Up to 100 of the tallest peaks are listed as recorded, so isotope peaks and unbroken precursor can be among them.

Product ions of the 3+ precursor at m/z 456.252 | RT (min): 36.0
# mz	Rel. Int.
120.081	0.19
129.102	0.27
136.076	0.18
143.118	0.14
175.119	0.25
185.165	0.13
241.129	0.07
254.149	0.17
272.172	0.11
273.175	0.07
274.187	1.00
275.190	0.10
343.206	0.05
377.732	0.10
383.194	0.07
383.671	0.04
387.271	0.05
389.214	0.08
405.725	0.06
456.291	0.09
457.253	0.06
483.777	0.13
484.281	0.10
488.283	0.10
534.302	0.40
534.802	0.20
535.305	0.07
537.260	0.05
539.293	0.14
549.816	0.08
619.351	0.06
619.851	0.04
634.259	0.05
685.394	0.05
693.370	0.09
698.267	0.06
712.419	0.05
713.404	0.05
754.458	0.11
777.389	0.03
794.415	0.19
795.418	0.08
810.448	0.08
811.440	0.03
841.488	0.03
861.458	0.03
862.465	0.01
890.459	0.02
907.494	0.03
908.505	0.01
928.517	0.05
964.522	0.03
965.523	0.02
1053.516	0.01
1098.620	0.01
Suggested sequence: EGITRPPQVDVR
Confidence in the match: confident
Chemical formula: C58H99N19O19; Calculated monoisotopic mass: 1365.7365 Da; Matched intensity: 51%; Backbone bonds with an ion: 8 of 11
Peak annotations: 175.119 is y1 | 274.187 is y2 | 275.190 is y2 isotope | 383.194 is b4-18 | 389.214 is y3 | 405.725 is y7^2+ | 483.777 is y8^2+ | 484.281 is y8^2+ isotope | 488.283 is y4 | 534.302 is y9^2+ | 534.802 is y9^2+ isotope | 535.305 is y9^2+ 2nd isotope | 539.293 is b5-18 | 619.351 is y11^2+ | 619.851 is y11^2+ isotope | 810.448 is y7 | 861.458 is b8-18 | 862.465 is b8-18 isotope

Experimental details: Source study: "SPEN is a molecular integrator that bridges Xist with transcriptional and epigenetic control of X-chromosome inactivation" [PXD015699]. Material from Mus musculus was analysed. Recorded for this sample: material: nuclear extract; extract: GFP-trap immunoprecipitate. Digestion protease: trypsin. Acquisition details: instrument Q Exactive HF-X, fragmentation HCD.